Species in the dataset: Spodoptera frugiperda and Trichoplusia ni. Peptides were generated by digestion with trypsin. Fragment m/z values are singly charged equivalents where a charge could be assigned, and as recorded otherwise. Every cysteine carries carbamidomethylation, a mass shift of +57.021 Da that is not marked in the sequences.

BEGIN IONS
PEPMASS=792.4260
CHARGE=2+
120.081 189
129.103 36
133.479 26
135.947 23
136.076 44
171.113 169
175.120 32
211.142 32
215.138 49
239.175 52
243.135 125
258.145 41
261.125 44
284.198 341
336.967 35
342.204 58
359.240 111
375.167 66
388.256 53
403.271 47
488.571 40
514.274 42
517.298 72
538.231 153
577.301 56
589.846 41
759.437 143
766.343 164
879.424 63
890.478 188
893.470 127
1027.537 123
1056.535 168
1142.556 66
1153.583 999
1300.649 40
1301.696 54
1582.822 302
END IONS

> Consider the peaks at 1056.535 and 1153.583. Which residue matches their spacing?
The gap amounts to 97.048; the matching residue is proline (P) at residue mass 97.053.

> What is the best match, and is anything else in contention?
IGLFPYNYVEIQK, 99%

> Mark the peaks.
y9+ = 1153.583, b3+ = 284.198, immonium F = 120.081, b2+ = 171.113, y8+ = 1056.535, int PYNYVE = 766.343, int PYNY = 538.231, y7+ = 893.470, int EI = 243.135, y4+ = 517.298, int PYN = 375.167, int VEI = 342.204, y9++ = 577.301, y3+ = 388.256, int EI-CO = 215.138, immonium Y = 136.076, int PY = 261.125, y2-NH3+ = 258.145, y10+ = 1300.649, y1-H2O+ = 129.103

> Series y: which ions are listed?
y3, y4, y7, y8, y9 and y10.

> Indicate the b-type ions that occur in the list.
b2 and b3.

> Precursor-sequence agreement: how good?
Compared with the calculated m/z (792.4270), the error amounts to -1.3 ppm.